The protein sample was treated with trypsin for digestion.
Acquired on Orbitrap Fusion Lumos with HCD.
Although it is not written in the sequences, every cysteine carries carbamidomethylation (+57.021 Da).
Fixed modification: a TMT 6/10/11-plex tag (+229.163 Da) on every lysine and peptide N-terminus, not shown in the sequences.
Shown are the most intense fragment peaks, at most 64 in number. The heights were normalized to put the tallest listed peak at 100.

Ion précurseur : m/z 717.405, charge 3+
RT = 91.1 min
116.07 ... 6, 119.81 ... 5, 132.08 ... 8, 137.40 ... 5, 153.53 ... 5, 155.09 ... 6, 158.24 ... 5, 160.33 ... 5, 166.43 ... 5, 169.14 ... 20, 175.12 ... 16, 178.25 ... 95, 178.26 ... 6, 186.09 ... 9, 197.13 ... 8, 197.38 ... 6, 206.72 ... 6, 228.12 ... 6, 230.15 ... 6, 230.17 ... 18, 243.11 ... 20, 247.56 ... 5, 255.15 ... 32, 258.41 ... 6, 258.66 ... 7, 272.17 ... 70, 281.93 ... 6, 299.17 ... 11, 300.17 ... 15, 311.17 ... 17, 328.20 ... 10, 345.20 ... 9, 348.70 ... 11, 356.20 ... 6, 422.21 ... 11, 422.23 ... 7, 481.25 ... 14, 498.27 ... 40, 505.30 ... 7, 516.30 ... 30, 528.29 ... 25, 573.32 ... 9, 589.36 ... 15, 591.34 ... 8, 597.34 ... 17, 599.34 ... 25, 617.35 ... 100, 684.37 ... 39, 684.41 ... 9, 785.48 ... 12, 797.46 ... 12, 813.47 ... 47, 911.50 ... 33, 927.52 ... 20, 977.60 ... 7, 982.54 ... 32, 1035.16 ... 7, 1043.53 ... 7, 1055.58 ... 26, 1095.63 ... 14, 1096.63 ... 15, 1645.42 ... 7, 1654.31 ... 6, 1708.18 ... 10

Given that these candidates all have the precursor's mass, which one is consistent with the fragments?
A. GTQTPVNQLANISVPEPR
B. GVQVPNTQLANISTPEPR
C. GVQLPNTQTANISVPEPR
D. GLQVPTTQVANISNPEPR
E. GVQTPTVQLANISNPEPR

Answer: A

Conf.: 99%
Assignments:
617.35	b(4)
272.17	y(2)
813.47	b(6)
498.27	y(4)
684.37	y(6)
911.50	y(8)
982.54	y(9)
255.15	y(2)-NH3
516.30	b(3)
1055.58	b(8)
599.34	b(4)-H2O
927.52	b(7)
169.14	internal PV-CO
243.11	internal NQ
230.17	intact tag
311.17	internal PVN
597.34	y(5)
175.12	y(1)
1096.63	y(10) 13C
589.36	a(4)
1095.63	y(10)
481.25	y(4)-NH3
785.48	a(6)
797.46	y(7)
299.17	y(5)++
186.09	internal AN
197.13	internal PV
356.20	internal NQL